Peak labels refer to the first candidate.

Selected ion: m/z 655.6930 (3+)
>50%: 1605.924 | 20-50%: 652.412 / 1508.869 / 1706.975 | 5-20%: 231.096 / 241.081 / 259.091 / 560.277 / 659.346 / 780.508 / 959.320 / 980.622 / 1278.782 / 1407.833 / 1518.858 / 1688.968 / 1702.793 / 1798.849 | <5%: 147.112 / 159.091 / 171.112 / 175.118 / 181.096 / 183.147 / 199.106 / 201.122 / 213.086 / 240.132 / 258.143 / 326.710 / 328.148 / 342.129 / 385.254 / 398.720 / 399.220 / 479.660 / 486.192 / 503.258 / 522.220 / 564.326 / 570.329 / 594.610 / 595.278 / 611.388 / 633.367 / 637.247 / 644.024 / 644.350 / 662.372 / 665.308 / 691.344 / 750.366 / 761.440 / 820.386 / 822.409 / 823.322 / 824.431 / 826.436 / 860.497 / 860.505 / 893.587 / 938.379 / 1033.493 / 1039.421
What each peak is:
175.12	y1 +R
385.25	y3 +PI
652.41	y6 +PGL
326.71	y6^2+
780.51	y7 +K
893.59	y8 +L
980.62	y9 +S
611.39	y12^2+ +GAL
1278.78	y13 +G
1407.83	y14 +E
1508.87	y15 +T
1605.92	y16 +P
1706.98	y17 +T
259.09	b2 +EE
1688.97	y17-H2O
241.08	b2-H2O
342.13	b3-H2O
231.10	a2
171.11	int. GL
181.10	int. TP-H2O
199.11	int. TP
201.12	int. LS
328.15	int. ETP
ID: EETPTEGGALSLKPGLPIR
Confidence: almost certain
Modifications: none; Precursor mass error: -0.3 ppm; Explained intensity: 67%; Protein: Lipopolysaccharide-responsive and beige-like anchor protein (LRBA, P50851); Organism: Homo sapiens; Observed mass: 1964.057 Da; Stretches of unproven order: G8-L10, P14-L16, P17-I18

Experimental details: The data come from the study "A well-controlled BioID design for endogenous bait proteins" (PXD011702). The biological material was derived from Homo sapiens. Sample details: strain: HCT116; material: cells; treatment: doxorubicin and biotin; dose: doxorubicin 1 µM; biotin 50 µM; time: 24 h; medium: McCoy's 5A with dialyzed FBS; extract: streptavidin enrichment of biotinylated proteins. The digesting enzyme was trypsin. For these measurements the instrument was Q Exactive. Fragment peaks have been charge-reduced to 1+ wherever their charge could be determined.